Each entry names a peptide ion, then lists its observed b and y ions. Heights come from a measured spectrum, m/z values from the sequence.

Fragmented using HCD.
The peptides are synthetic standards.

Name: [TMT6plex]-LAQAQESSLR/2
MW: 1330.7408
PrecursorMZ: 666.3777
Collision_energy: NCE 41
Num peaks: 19
175.12 100 y1
288.20 14 y2
296.16 1 y5(2+)
343.25 71 b1
375.24 10 y3
414.29 55 b2
462.27 57 y4
495.25 1 y9(2+)
542.35 89 b3
591.31 9 y5
613.39 56 b4
719.37 9 y6
741.45 38 b5
790.41 23 y7
870.49 23 b6
918.46 17 y8
957.52 12 b7
989.50 50 y9
1044.55 8 b8

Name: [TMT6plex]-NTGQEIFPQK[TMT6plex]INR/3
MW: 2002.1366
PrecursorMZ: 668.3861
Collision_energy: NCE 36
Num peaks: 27
175.12 28 y1
289.16 6 y2
344.21 19 b1
380.26 2 y4(2+)
402.25 5 y3
445.26 12 b2
492.81 42 y6(2+)
502.28 17 b3
566.35 20 y7(2+)
622.89 18 y8(2+)
630.34 31 b4
687.41 5 y9(2+)
751.44 2 y10(2+)
759.38 100 b5
779.95 14 y11(2+)
801.46 8 b10(2+)
830.47 18 y12(2+)
858.00 5 b11(2+)
872.47 47 b6
915.02 34 b12(2+)
984.62 75 y6
1019.54 22 b7
1131.68 27 y7
1244.77 7 y8
1373.81 5 y9
1501.87 1 y10
1558.89 3 y11

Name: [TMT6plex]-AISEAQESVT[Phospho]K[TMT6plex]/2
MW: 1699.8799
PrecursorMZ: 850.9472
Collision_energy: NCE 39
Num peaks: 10
301.21 100 b1
376.28 67 y1
414.29 52 b2
501.32 28 b3
630.37 56 b4
701.40 33 b5
829.46 30 b6
958.50 29 b7
1045.54 19 b8
1144.60 4 b9

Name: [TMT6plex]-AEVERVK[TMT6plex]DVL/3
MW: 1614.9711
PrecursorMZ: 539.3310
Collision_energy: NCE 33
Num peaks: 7
407.73 50 b5(2+)
430.25 100 b2
479.82 83 y6(2+)
529.32 83 b3
593.87 83 y8(2+)
658.36 83 b4
703.46 33 y4

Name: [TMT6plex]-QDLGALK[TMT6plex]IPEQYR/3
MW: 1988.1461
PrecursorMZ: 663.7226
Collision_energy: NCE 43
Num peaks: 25
175.12 56 y1
338.18 9 y2
358.23 29 b1
466.24 37 y3
473.26 100 b2
581.84 7 y7(2+)
586.34 18 b3
592.87 77 b7(2+)
595.28 4 y4
638.38 6 y8(2+)
643.36 29 b4
649.42 19 b8(2+)
673.90 4 y9(2+)
692.34 65 y5
702.41 8 y10(2+)
714.40 40 b5
758.96 18 y11(2+)
762.46 10 b10(2+)
805.42 16 y6
816.47 7 y12(2+)
826.49 5 b11(2+)
827.48 23 b6
908.02 4 b12(2+)
1162.68 4 y7
1275.76 3 y8

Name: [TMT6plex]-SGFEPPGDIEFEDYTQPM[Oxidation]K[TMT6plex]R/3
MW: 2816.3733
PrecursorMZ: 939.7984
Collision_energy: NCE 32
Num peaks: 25
175.12 10 y1
266.69 2 y2(2+)
317.20 10 b1
374.22 8 b2
388.74 6 y4(2+)
452.77 2 y5(2+)
503.29 2 y6(2+)
521.29 19 b3
584.82 23 y7(2+)
642.33 4 y8(2+)
650.33 100 b4
747.39 10 b5
776.47 10 y4
780.39 4 y10(2+)
901.46 12 b7
1005.57 4 y6
1016.49 27 b8
1036.00 4 y15(2+)
1084.53 19 y16(2+)
1129.57 6 b9
1168.63 2 y7
1258.62 10 b10
1283.66 2 y8
1322.14 4 b19(2+)
1649.75 8 b13

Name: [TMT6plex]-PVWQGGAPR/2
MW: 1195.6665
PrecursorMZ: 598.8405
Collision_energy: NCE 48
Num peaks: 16
175.12 63 y1
229.13 5 y5(2+)
272.17 56 y2
327.22 8 b1
343.21 10 y3
400.23 14 y4
426.29 100 b2
457.25 32 y5
585.31 16 y6
612.37 30 b3
740.43 16 b4
771.39 19 y7
797.45 13 b5
854.47 19 b6
870.46 8 y8
925.51 3 b7

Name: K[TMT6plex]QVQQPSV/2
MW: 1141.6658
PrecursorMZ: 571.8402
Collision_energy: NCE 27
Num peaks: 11
205.12 9 y2
302.17 100 y3
357.23 9 b4(2+)
421.26 18 b5(2+)
430.23 7 y4
469.78 3 b6(2+)
486.32 19 b2
513.30 3 b7(2+)
585.39 21 b3
713.45 28 b4
841.51 89 b5

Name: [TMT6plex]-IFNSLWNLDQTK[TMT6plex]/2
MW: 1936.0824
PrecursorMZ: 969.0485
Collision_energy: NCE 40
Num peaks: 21
343.25 100 b1
376.28 59 y1
477.32 41 y2
490.32 46 b2
604.37 69 b3
605.38 73 y3
691.40 84 b4
720.41 28 y4
804.48 51 b5
833.49 19 y5
947.54 23 y6
990.56 18 b6
1104.60 21 b7
1133.62 17 y7
1217.69 5 b8
1246.70 4 y8
1332.71 10 b9
1333.73 6 y9
1447.77 2 y10
1460.77 2 b10
1594.84 2 y11

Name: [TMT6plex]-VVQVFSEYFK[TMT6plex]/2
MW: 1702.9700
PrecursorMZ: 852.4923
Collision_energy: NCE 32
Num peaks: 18
329.24 100 b1
376.28 43 y1
428.31 69 b2
523.34 33 y2
556.37 80 b3
655.43 64 b4
686.41 43 y3
802.50 31 b5
815.45 18 y4
889.53 15 b6
902.48 44 y5
1018.58 31 b7
1049.55 78 y6
1148.62 37 y7
1181.64 23 b8
1276.68 44 y8
1328.71 13 b9
1375.75 65 y9

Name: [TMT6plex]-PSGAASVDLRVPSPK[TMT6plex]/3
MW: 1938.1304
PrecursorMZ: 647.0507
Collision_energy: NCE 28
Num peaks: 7
376.28 8 y1
473.33 8 y2
513.34 100 y7(2+)
592.34 8 b10(2+)
657.41 16 y4
756.48 4 y5
914.48 52 b8

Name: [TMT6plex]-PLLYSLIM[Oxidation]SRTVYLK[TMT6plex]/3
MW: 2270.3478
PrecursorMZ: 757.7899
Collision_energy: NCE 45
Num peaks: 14
327.22 5 b1
376.28 100 y1
440.31 44 b2
489.36 29 y2
504.82 19 y6(2+)
548.34 6 y7(2+)
553.39 43 b3
652.42 32 y3
716.45 30 b4
751.49 15 y4
803.49 43 b5
852.54 14 y5
916.57 13 b6
1029.65 7 b7

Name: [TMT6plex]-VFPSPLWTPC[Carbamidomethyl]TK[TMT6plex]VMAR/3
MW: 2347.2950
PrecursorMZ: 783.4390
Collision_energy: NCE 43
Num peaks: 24
175.12 29 y1
246.16 4 y2
329.24 100 b1
377.20 7 y3
417.27 1 y5(2+)
467.79 2 y6(2+)
476.31 86 b2
573.36 7 b3
596.33 23 y8(2+)
646.85 6 y9(2+)
660.39 57 b4
739.89 4 y10(2+)
796.44 3 y11(2+)
833.52 4 y5
844.96 6 y12(2+)
870.53 23 b6
888.48 3 y13(2+)
934.57 4 y6
937.03 2 b12(2+)
1094.60 3 y7
1191.65 34 y8
1292.70 8 y9
1478.78 5 y10
1688.92 2 y12

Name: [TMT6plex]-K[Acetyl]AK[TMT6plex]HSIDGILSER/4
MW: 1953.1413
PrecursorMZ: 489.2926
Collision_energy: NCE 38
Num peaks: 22
175.12 48 y1
304.16 8 y2
322.55 67 b4(3+)
351.56 77 b5(3+)
389.25 4 b6(3+)
391.19 65 y3
400.28 15 b1
414.79 73 b3(2+)
427.60 58 b7(3+)
446.60 33 b8(3+)
483.32 86 b4(2+)
504.28 100 y4
526.83 54 b5(2+)
583.38 6 b6(2+)
617.36 12 y5
640.89 37 b7(2+)
669.40 62 b8(2+)
674.38 71 y6
725.94 12 b9(2+)
789.41 73 y7
902.49 12 y8
989.53 6 y9